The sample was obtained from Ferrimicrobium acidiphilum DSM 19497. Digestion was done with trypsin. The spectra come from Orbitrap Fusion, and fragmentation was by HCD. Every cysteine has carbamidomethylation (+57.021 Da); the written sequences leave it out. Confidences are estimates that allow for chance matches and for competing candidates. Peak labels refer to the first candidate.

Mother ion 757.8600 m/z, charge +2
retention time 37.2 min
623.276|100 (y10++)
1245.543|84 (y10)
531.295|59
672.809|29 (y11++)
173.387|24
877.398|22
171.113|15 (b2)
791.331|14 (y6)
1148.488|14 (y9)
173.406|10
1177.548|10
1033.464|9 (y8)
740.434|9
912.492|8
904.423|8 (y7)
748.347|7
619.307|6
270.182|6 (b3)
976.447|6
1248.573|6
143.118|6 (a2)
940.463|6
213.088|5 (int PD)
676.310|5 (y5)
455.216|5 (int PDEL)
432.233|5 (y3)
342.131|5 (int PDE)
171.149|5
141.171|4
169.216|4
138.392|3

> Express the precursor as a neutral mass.
1513.705 Da, found by subtracting 1.00728 from the m/z and multiplying the difference by 2.

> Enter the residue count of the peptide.
The peptide has 13 residues.

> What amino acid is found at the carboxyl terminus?
R, that is, arginine.

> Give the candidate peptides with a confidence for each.
GIVPDELN[Deamidated]EDWAR
P(correct): 99%

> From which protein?
Phosphomannomutase/phosphoglucomutase (algC, A0A0D8FVV0), residues 12 to 24.